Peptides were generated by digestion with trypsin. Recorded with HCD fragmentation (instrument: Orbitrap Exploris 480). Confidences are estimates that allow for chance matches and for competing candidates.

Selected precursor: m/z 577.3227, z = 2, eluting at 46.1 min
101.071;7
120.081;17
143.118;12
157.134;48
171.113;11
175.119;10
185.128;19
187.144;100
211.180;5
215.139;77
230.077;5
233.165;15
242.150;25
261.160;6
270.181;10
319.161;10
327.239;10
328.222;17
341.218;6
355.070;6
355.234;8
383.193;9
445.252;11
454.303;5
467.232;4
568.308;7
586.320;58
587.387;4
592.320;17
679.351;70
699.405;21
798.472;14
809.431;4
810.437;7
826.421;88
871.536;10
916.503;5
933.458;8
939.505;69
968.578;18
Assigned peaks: 175.119 -> y1; 445.252 -> y4; 592.320 -> y5; 679.351 -> y6; 826.421 -> y7; 939.505 -> y8; 215.139 -> b2; 328.222 -> b3; 187.144 -> a2; 233.165 -> internal LF-CO; 261.160 -> internal LF; 101.071 -> immonium Q; 120.081 -> immonium F
Potential peptides:
1. TLLFSFAQAR (prob. 99%)
Mods: none; Chemical formula: C54H84N14O14; Precursor error: +1.5 ppm; Explained intensity: 59%; Backbone bonds with an ion: 6 of 9; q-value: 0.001; Cleavage: one end was not made by the enzyme